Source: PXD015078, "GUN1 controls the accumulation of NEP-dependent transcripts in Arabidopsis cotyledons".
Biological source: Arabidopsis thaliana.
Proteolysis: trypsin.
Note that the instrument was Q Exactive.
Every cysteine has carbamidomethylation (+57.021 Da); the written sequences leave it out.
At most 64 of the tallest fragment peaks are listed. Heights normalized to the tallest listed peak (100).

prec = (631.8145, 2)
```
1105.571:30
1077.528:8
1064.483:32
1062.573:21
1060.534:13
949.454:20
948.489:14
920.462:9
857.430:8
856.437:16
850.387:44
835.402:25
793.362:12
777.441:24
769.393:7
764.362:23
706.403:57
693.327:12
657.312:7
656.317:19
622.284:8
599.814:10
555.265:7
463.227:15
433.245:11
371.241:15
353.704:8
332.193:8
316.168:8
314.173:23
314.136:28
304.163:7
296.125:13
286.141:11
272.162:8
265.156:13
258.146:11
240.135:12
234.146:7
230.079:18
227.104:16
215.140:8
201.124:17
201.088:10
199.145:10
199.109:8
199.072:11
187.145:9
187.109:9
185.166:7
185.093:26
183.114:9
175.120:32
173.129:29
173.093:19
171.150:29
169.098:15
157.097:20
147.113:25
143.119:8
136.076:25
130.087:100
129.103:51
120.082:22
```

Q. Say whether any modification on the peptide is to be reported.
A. No, none to report.

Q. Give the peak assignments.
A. 171.150 [a2], 175.120 [y1], 199.145 [b2], 314.173 [b3], 463.227 [y5], 793.362 [y8], 850.387 [y9], 857.430 [b9], 949.454 [y10], 1064.483 [y11]

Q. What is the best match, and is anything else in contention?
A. VVDVGCGIGGSSR (very high)

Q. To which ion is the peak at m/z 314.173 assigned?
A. That peak, m/z 314.173, is b3: the first 3 residues (VVD), charge 1+.

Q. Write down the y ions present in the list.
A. y1, y5, y8, y9, y10 and y11.

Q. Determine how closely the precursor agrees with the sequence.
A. The m/z calculates to 631.8115, so the error is +4.7 ppm.

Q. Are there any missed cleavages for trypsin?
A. No missed sites.